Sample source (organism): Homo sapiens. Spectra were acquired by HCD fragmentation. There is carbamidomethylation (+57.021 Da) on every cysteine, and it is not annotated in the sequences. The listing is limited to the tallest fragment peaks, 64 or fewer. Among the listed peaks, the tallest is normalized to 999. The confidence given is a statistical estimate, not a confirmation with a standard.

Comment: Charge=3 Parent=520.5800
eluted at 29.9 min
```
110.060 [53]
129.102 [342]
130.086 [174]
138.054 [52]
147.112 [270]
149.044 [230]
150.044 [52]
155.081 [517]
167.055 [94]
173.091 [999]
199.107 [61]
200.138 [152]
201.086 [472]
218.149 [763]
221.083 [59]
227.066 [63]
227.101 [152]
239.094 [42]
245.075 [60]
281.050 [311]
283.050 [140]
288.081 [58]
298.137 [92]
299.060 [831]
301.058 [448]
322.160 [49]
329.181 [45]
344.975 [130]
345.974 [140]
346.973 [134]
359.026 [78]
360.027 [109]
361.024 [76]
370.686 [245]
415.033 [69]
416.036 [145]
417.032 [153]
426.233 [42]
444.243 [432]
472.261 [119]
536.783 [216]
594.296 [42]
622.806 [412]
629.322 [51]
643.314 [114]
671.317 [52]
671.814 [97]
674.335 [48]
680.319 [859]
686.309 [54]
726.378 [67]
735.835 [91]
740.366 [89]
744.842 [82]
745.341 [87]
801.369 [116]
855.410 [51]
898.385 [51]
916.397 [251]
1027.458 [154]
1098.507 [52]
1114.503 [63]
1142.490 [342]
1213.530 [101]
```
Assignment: AEDGDELRTEPEAK
Certainty: probable, 90%
Precursor mass error: +4.5 ppm; Precursor neutral mass: 1558.718 Da; Order not shown by the fragments: L7-R8, T9-E10
Fragment ions:
y(1)	147.112
y(2)	218.149
y(4)	444.243
y(6)	674.335
y(8)^2	472.261
y(9)^2	536.783
y(10)^2	594.296
y(11)^2	622.806
y(12)^2	680.319
y(13)^2	744.842
b(2)	201.086
b(11)	1213.530
y(1)-18	129.102
y(1)-17	130.086
y(2)-18	200.138
y(3)-18	329.181
y(4)-18	426.233
y(12)-18^2	671.317
y(13)-18^2	735.835
a(2)	173.091
int(EP-28)	199.107
int(ED-18)	227.066
int(EP)	227.101
int(ED)	245.075
int(DGD)	288.081
int(PEA)	298.137
y(13)^2 isotope	745.341